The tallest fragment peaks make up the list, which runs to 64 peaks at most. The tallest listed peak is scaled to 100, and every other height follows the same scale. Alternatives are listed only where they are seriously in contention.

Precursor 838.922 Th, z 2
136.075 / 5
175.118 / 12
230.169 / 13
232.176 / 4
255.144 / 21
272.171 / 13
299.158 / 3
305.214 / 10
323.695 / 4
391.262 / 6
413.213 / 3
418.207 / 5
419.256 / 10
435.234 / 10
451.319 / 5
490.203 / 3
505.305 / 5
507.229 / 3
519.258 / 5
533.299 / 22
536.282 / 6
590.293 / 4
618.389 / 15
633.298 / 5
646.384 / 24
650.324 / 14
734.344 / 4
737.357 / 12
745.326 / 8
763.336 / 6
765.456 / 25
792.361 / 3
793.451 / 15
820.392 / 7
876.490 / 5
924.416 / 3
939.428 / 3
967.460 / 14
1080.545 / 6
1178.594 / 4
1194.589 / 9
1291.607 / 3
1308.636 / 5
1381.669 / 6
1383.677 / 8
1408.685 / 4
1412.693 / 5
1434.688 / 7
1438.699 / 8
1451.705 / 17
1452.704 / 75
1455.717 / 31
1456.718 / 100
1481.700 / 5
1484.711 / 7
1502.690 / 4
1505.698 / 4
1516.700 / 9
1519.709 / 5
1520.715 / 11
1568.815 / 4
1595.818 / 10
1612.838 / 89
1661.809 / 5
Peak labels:
ion	m/z
y1+ +R	175.12
y2+ +P	272.17
y3+ +Y	435.23
y4+ +T	536.28
y5+ +N	650.32
y6+ +S	737.36
b1+ +(tmtpro)-N	419.26
b2+ +N	533.30
b3+ +I	646.38
b4+ +F	793.45
y2-NH3+	255.14
y3-NH3+	418.21
y4-NH3+	519.26
y5-NH3+	633.30
y7-CH4SO+	820.39
y8-CH4SO+	967.46
y8-H2O++	507.23
y9-CH4SO+	1080.55
y10-CH4SO+	1194.59
b5-CH4SO+	876.49
b10-H2O+	1484.71
a1+	391.26
a2+	505.31
a3+	618.39
a4+	765.46
imm Y	136.08
cleaved tag	305.21
Potential peptides:
1. (tmtpro)-NNIFM(ox)SNTYPR, confident
PTMs: a TMTpro tag on the N-terminus and oxidation on M5
Share of listed intensity explained: 37%
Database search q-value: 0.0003
Organism: Mus musculus
Precursor neutral mass: 1675.829 Da

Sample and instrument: Species sampled: Mus musculus. Proteolytic enzyme: trypsin. The peptides were measured on Orbitrap Fusion Lumos.